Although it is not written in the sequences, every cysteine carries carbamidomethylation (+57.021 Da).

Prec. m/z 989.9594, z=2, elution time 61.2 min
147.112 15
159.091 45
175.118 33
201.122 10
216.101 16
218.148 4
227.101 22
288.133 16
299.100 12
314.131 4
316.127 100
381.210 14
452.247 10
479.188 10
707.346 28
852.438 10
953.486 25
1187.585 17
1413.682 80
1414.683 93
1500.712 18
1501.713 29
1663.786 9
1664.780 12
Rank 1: WEYSPESFTGTELAYAK
Reliability: 0.99
Modifications: none | Elemental formula: C92H127N19O30 | Theoretical neutral mass: 1977.8996 Da | Matched intensity: 90% | Backbone bonds with an ion: 10 of 16 | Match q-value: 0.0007
Assigned peaks: 147.112 = y1; 218.148 = y2; 381.210 = y3; 452.247 = y4; 852.438 = y8; 953.486 = y9; 1187.585 = y11; 1413.682 = y13; 707.346 = y13^2+; 1500.712 = y14; 1663.786 = y15; 316.127 = b2; 479.188 = b3; 201.122 = y2-NH3; 288.133 = a2; 227.101 = internal-PE; 314.131 = internal-SPE; 159.091 = immonium W; 1414.683 = y13 iso1; 1501.713 = y14 iso1; 1664.780 = y15 iso1

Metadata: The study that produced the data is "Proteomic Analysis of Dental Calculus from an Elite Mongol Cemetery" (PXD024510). Sample conditions: organism: Homo sapiens; material: dental calculus (archaeological); extract: SP3 protein extraction, trypsin digest. The enzyme used for digestion was trypsin. MS instrument: Q Exactive.